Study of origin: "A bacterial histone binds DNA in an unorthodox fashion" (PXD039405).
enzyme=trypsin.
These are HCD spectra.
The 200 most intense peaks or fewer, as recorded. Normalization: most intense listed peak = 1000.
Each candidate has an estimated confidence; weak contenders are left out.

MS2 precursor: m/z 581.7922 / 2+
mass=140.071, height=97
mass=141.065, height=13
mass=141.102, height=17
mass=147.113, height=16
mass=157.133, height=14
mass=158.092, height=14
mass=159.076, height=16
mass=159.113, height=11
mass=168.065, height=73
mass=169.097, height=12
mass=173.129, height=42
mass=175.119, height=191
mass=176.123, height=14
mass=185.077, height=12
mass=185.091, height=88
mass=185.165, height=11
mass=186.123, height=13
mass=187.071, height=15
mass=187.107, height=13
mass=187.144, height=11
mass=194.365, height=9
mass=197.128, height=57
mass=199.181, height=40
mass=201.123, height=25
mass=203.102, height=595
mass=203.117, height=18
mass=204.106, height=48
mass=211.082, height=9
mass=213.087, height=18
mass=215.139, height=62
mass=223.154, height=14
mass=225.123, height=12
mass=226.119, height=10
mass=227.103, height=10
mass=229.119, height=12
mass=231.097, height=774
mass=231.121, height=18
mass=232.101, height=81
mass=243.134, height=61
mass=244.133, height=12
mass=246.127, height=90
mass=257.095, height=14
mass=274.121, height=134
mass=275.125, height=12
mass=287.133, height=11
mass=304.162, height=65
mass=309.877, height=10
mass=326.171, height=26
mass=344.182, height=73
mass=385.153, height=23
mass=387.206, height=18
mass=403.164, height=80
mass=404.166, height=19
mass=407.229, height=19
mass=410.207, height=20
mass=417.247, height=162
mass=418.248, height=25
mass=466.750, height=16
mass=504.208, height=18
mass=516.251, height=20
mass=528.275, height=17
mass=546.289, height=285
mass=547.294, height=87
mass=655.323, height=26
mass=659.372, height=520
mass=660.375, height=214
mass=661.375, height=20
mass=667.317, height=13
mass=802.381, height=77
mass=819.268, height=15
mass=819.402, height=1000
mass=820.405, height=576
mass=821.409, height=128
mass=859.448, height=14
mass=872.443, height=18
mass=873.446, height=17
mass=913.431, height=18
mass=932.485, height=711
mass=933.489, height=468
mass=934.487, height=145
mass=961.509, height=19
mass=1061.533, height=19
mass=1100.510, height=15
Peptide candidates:
1. TEIC[Carbamidomethyl]LELER (confident, 99%)
Calculated monoisotopic mass: 1161.5700 Da
Precursor error: -0.1 ppm
Explained intensity: 88%
Backbone bonds with an ion: 8 of 8
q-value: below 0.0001
Neutral mass: 1161.570 Da
Marked peaks:
- 158.092: y1-NH3
- 175.119: y1
- 176.123: y1 iso1
- 203.102: a2
- 204.106: a2 iso1
- 213.087: b2-H2O
- 215.139: internal EI-CO
- 225.123: internal EI-H2O
- 231.097: b2
- 232.101: b2 iso1
- 243.134: internal EI
- 246.127: internal IC[Carbamidomethyl]-CO
- 274.121: internal IC[Carbamidomethyl]
- 275.125: internal IC[Carbamidomethyl] iso1
- 287.133: y2-NH3
- 304.162: y2
- 326.171: b3-H2O
- 344.182: b3
- 385.153: internal EIC[Carbamidomethyl]-H2O
- 387.206: internal IC[Carbamidomethyl]L
- 403.164: internal EIC[Carbamidomethyl]
- 404.166: internal EIC[Carbamidomethyl] iso1
- 410.207: y6²⁺
- 417.247: y3
- 418.248: y3 iso1
- 466.750: y7²⁺
- 504.208: b4
- 516.251: internal EIC[Carbamidomethyl]L
- 528.275: y4-H2O
- 546.289: y4
- 547.294: y4 iso1
- 659.372: y5
- 660.375: y5 iso1
- 661.375: y5 iso2
- 802.381: y6-NH3
- 819.402: y6
- 820.405: y6 iso1
- 821.409: y6 iso2
- 932.485: y7
- 933.489: y7 iso1
- 934.487: y7 iso2
- 1061.533: y8